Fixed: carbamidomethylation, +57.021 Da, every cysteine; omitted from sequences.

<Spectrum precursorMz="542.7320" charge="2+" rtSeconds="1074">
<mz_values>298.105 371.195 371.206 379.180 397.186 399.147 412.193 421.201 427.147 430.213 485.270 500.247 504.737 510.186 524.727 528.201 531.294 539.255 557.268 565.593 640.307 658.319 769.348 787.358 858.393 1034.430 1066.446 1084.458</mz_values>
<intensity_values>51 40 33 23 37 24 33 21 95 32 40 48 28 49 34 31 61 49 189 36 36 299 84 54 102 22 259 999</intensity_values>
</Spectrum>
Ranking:
1) [Gln->pyro-Glu]-QDAETGEHSK [99%]
Modified residues: cyclisation to pyroglutamate on the N-terminus; Molecular formula: C43H65N13O20; Monoisotopic mass: 1083.4469 Da; Share of listed intensity explained: 75%; Backbone bonds with an ion: 6 of 9; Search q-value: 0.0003
Ion assignments:
- 371.206: y_3+
- 500.247: y_4+
- 557.268: y_5+
- 658.319: y_6+
- 787.358: y_7+
- 858.393: y_8+
- 298.105: b_3+
- 427.147: b_4+
- 528.201: b_5+
- 539.255: y_5-H2O+
- 640.307: y_6-H2O+
- 769.348: y_7-H2O+
- 510.186: b_5-H2O+
- 1084.458: precursor+

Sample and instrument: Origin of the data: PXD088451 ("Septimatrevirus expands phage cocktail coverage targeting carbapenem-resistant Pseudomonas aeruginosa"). Proteins extracted in SDT buffer at 95°C, FASP digestion with trypsin, peptides extracted with formic acid/acetonitrile into PEG-preloaded vials; nanoLC (RSLC, 2-column, 108 min) DDA on timsTOF HT. Peptides were generated by digestion with trypsin. What were the spectra measured on? timsTOF HT.